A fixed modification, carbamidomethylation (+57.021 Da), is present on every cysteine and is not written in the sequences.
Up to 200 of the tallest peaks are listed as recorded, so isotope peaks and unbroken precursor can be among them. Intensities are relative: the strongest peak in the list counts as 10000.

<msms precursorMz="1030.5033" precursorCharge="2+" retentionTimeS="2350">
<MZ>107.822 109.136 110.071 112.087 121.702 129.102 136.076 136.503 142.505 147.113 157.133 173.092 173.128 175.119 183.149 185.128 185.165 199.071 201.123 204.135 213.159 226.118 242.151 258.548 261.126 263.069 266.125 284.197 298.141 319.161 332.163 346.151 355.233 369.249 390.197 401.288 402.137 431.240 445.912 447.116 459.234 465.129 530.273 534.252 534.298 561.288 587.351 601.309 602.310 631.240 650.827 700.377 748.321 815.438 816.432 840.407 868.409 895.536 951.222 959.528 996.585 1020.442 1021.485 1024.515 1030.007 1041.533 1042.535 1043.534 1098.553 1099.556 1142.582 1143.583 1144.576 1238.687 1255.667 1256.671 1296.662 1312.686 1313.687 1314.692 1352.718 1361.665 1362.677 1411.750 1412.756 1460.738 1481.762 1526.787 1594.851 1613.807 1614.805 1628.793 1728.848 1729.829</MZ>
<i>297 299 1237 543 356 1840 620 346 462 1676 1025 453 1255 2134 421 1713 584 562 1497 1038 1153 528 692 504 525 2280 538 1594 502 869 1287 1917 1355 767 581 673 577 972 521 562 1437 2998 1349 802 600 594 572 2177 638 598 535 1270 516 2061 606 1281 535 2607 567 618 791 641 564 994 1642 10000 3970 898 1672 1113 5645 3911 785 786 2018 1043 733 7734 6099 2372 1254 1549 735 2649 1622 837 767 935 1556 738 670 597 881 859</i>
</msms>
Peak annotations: 1041.533 is y9, 1312.686 is y12, 1313.687 is y12 iso1, 1142.582 is y10, 1042.535 is y9 iso1, 1143.583 is y10 iso1, 465.129 is internal M[+15.9949]DSD, 1411.750 is y13, 1314.692 is y12 iso2, 263.069 is internal M[+15.9949]D, 175.119 is y1, 815.438 is y7, 1255.667 is y11, 185.128 is b2, 1412.756 is y13 iso1, 332.163 is b3, 1256.671 is y11 iso1, 157.133 is a2, 1024.515 is y9-NH3, 1526.787 is y14, 1043.534 is y9 iso2, 1728.848 is y16, 1144.576 is y10 iso2, 1613.807 is y15, 401.288 is y3, 1614.805 is y15 iso1, 631.240 is b6-H2O, 587.351 is y5, 1021.485 is p-H2O^2+, 112.087 is R-NH3 immonium, 261.126 is internal IM[+15.9949], 748.321 is b7
Best candidate: AIM[+15.9949]DSDVGITPENNGELIR 0.99
Modifications: oxidation on M3 | Molecular formula: C85H142N24O33S | Theoretical neutral mass: 2058.9892 Da | Precursor mass error: +1.4 ppm | Backbone bonds with an ion: 13 of 18 | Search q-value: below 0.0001 | Protein match: Ribosome-recycling factor (frr, A0A0H5B560) | Residues: 83-101 | Species: Prevotella intermedia | Measured neutral mass: 2058.992 Da

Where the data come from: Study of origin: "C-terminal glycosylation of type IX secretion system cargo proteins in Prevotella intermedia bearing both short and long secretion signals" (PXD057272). Sample: Prevotella intermedia ATCC 25611 = DSM 20706. Sample details: strain: ATCC 25611; medium: brain-heart infusion and tryptic soy broth with hemin, vitamin K and cysteine; time: 24 h growth. The protease used was trypsin. The data come from Orbitrap Fusion Lumos.